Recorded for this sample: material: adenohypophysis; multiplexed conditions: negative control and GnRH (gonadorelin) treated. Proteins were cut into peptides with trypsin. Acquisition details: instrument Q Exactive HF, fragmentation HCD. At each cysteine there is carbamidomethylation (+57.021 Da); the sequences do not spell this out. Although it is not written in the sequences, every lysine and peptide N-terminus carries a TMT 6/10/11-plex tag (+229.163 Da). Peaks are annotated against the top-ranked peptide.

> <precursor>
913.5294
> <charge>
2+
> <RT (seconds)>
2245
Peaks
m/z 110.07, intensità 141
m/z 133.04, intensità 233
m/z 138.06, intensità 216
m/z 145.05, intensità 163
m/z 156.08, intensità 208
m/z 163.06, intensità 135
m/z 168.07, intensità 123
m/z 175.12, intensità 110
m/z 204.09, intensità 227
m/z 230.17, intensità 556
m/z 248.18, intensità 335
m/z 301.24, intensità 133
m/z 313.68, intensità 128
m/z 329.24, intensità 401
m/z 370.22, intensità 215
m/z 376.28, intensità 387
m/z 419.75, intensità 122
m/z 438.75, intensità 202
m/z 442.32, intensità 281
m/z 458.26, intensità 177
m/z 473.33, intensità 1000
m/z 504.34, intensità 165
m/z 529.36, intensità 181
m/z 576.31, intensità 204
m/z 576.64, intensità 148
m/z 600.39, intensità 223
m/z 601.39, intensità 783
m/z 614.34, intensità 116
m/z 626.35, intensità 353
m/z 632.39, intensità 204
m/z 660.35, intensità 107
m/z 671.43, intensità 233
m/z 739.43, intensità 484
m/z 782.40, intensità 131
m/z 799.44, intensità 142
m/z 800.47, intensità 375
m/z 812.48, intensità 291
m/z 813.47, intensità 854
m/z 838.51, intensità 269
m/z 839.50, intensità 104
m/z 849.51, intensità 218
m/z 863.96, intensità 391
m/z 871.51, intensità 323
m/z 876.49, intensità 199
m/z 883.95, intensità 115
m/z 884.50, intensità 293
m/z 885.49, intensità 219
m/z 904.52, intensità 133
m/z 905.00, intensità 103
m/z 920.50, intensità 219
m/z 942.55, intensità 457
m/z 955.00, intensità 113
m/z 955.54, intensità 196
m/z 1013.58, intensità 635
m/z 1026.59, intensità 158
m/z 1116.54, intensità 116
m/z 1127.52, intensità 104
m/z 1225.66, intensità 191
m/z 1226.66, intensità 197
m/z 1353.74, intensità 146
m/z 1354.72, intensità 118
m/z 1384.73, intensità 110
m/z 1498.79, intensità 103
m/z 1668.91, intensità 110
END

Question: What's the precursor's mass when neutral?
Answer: A neutral mass of 1825.044 Da follows from (m/z − 1.00728) × 2.

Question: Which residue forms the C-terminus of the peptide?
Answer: Lysine, i.e. K.

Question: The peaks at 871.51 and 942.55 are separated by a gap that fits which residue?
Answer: The observed gap, 71.04, agrees with the residue mass of alanine (A), 71.04.

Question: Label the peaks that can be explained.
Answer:
376.28 → y_1
473.33 → y_2
601.39 → y_4
813.47 → y_6
884.50 → y_7
955.54 → y_8
1026.59 → y_9
1226.66 → y_11
1384.73 → y_13
329.24 → b_1
442.32 → b_2
529.36 → b_3
600.39 → b_4
671.43 → b_5
800.47 → b_6
871.51 → b_7
942.55 → b_8
1013.58 → b_9
1225.66 → b_11
1353.74 → b_13
301.24 → a_1
904.52 → precursor-H2O++
230.17 → tag ion

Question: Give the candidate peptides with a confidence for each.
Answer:
* VLSAAEAAAPDGAPK (0.99)